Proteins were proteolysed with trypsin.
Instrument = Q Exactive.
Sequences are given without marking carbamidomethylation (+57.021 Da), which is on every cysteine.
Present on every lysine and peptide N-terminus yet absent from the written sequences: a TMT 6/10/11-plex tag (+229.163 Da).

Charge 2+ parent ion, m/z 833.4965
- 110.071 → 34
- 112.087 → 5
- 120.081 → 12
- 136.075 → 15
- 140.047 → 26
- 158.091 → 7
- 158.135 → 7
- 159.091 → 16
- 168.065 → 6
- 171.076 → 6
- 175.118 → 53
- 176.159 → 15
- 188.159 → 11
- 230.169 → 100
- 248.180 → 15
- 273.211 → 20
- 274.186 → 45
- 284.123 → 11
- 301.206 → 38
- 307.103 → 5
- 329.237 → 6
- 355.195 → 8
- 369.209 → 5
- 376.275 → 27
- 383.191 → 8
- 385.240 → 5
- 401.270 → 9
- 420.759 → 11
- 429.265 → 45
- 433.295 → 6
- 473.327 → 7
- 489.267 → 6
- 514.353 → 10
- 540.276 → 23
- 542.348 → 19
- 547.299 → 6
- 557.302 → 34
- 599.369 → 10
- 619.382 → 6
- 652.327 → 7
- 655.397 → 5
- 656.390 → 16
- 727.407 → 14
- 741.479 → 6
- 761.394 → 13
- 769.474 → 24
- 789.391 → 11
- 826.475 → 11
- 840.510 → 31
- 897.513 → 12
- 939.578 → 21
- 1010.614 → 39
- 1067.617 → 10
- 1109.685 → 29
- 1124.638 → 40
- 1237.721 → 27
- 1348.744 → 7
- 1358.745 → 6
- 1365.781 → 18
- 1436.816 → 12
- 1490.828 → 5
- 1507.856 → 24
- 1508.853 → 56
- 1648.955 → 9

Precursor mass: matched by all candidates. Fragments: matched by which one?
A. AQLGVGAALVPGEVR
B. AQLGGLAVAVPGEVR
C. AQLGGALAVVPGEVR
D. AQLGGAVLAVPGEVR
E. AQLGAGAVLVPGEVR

AQLGGLAVAVPGEVR, listed as B. Number of matched b and y ions: 15 for A, 20 for B, 17 for C, 18 for D and 14 for E.

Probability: 99%
Identified fragments: 175.118 y1+ +R; 274.186 y2+ +V; 557.302 y5+ +PGE; 727.407 y7+ +AV; 826.475 y8+ +V; 897.513 y9+ +A; 1067.617 y11+ +GL; 1124.638 y12+ +G; 1237.721 y13+ +L; 1365.781 y14+ +Q; 301.206 b1+ +A; 429.265 b2+ +Q; 542.348 b3+ +L; 599.369 b4+ +G; 656.390 b5+ +G; 769.474 b6+ +L; 840.510 b7+ +A; 939.578 b8+ +V; 1010.614 b9+ +A; 1109.685 b10+ +V; 158.091 y1-NH3+; 540.276 y5-NH3+; 1348.744 y14-NH3+; 273.211 a1+; 401.270 a2+; 514.353 a3+; 741.479 a6+; 284.123 int. PGE; 383.191 int. VPGE; 112.087 R-NH3 immonium; 230.169 tag ion